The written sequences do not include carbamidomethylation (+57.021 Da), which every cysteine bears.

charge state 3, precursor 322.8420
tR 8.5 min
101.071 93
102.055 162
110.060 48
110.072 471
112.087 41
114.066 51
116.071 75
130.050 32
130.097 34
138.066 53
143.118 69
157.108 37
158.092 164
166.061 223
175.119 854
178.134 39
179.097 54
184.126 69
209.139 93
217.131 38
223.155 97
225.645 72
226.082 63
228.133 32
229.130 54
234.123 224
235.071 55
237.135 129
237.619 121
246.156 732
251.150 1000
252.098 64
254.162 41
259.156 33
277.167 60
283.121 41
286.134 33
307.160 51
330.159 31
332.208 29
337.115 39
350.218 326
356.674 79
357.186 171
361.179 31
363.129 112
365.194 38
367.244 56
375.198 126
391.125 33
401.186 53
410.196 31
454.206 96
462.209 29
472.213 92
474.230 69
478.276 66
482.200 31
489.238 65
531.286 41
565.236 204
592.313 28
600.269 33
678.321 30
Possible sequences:
#1 LHVQNEAR [confident]
Chemical formula: C40H67N15O13
Calculated monoisotopic mass: 965.5043 Da
Backbone bonds with an ion: 6 of 7
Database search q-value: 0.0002
Order not fixed by the main ion series: L1-H2
Fragment assignments:
b2: 251.150
y1: 175.119
y2: 246.156
immonium H: 110.072
b3: 350.218
y3-H2O: 357.186
y1-NH3: 158.092
immonium E: 102.055
internal-HV: 237.135
y3: 375.198
a2: 223.155
internal-HV-CO: 209.139
immonium Q: 101.071
y4-NH3: 472.213
b4: 478.276
y4: 489.238
y3-H2O^2: 179.097
y2-NH3: 229.130
immonium R-NH3: 112.087
internal-HVQ: 365.194
y1-H2O: 157.108
y5-NH3: 600.269
internal-VQ: 228.133
b3-H2O: 332.208
b5: 592.313

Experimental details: Sample from Salmo salar. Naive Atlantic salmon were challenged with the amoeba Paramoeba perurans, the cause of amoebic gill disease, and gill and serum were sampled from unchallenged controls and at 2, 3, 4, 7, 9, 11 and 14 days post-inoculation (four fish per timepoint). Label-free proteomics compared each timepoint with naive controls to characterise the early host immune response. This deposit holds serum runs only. Recorded for this sample: material: blood serum. The protease used was trypsin. Run on Q Exactive, fragmented with HCD.